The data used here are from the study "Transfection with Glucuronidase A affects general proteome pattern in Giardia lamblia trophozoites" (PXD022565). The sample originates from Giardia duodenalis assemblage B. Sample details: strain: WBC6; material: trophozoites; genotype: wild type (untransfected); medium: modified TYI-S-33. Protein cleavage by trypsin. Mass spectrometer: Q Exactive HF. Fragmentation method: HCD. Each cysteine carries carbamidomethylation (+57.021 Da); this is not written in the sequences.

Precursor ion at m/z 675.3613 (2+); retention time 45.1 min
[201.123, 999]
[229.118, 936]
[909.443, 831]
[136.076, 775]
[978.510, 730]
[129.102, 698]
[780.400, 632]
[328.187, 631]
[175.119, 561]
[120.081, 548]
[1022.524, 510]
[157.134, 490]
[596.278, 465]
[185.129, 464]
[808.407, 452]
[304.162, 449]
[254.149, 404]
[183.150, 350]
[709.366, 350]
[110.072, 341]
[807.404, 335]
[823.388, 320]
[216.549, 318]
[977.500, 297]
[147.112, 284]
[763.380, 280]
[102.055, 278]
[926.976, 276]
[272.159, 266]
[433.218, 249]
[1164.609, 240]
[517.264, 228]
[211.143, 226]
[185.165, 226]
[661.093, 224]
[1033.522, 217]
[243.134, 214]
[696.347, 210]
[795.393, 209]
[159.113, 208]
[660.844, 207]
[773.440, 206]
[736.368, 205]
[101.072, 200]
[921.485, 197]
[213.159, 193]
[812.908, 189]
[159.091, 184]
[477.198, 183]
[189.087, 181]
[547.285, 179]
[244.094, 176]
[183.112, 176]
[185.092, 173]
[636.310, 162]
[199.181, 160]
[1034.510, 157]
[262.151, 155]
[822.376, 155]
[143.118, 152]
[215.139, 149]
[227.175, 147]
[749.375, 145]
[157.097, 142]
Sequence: LDVIEALYSGNR
Match confidence: 0.90
Next best: none
Chemical formula: C59H96N16O20
Explained intensity: 36%
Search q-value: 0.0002
Protein match: Pyruvate dehydrogenase (Ferredoxin/flavodoxin-dependent) (QR46_1014, A0A132NY12)
Residues the ladder does not order: L1-D2, S9-N11
Annotation: {"175.119": "y1", "433.218": "y4", "596.278": "y5", "709.366": "y6", "780.400": "y7", "909.443": "y8", "1022.524": "y9", "229.118": "b2", "328.187": "b3", "763.380": "y7-17", "201.123": "a2", "102.055": "imm. E", "136.076": "imm. Y"}